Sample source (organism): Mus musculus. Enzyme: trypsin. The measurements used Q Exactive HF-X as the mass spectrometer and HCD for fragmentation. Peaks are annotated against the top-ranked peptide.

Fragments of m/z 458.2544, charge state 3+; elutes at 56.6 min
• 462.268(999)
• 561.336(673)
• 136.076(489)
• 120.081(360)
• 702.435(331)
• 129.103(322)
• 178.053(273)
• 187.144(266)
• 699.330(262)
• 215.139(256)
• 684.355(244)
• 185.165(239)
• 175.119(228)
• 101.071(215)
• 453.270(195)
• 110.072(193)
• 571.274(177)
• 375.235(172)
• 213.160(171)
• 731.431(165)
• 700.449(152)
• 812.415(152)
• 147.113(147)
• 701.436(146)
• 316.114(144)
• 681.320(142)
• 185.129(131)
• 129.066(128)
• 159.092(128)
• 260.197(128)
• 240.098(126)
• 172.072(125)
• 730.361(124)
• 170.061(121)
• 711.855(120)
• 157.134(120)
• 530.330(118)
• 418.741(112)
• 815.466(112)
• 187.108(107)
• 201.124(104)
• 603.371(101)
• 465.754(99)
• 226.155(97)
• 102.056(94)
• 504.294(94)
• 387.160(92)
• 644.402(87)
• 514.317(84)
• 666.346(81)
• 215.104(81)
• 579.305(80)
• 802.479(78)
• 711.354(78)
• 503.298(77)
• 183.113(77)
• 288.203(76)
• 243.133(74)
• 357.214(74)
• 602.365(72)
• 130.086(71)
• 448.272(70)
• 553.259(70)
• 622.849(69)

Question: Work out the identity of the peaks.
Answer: a_2 = 101.071, imm E = 102.056, b_2 = 129.066, y_1 = 175.119, y_2 = 288.203, y_3 = 375.235, y_4 = 462.268, y_5 = 561.336, internal PKEES = 571.274, y_11^2 = 622.849, b_7-H2O = 681.320, internal PKEESI = 684.355, b_7 = 699.330, b_8 = 812.415

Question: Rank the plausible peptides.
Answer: GAPKEESIVSSLR - very high